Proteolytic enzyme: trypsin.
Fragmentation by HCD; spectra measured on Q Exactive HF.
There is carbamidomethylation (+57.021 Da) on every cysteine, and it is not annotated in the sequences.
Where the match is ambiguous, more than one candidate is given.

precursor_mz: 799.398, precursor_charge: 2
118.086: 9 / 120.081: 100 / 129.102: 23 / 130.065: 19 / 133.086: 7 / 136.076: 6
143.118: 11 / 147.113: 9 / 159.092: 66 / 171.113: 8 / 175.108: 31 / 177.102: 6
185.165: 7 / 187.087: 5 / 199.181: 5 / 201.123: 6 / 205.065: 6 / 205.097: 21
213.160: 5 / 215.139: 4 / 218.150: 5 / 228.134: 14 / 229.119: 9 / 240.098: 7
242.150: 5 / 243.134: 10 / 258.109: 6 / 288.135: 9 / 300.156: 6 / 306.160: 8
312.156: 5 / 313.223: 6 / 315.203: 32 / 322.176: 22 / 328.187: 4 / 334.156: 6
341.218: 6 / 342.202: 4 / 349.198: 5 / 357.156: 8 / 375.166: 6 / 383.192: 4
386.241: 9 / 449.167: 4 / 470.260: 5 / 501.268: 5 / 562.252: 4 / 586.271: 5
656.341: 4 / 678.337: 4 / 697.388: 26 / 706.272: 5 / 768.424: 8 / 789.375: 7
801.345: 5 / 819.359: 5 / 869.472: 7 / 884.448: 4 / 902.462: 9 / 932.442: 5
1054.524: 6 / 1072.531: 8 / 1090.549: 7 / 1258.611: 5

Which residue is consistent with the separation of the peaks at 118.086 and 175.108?
The two peaks differ by 57.022; this matches glycine (G), residue mass 57.021.

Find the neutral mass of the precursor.
Neutral mass: 1596.781 Da; formula: (m/z − 1.00728) × 2.

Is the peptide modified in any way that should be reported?
No modification to report.

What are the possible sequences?
GLGLEGFDISTWFGV (prob. 99%)

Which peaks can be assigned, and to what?
118.086 = y1 | 175.108 = y2 | 322.176 = y3 | 171.113 = b2 | 228.134 = b3 | 341.218 = b4 | 470.260 = b5 | 789.375 = b8 | 902.462 = b9 | 1090.549 = b11 | 656.341 = b7-H2O | 884.448 = b9-H2O | 1072.531 = b11-H2O | 1258.611 = b12-H2O | 143.118 = a2 | 313.223 = a4 | 177.102 = GF-CO internal | 201.123 = IS internal | 205.097 = GF internal | 215.139 = LE-CO internal | 229.119 = DI internal | 243.134 = LE internal | 288.135 = TW internal | 300.156 = GLE internal | 306.160 = WF-CO internal | 334.156 = WF internal | 357.156 = STW-H2O internal | 375.166 = STW internal | 449.167 = EGFD internal | 120.081 = imm. F | 159.092 = imm. W

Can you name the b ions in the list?
b2, b3, b4, b5, b8, b9 and b11.

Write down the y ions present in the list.
y1, y2 and y3.

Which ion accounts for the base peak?
m/z 120.081 is labelled imm. F, which refers to the immonium ion of phenylalanine.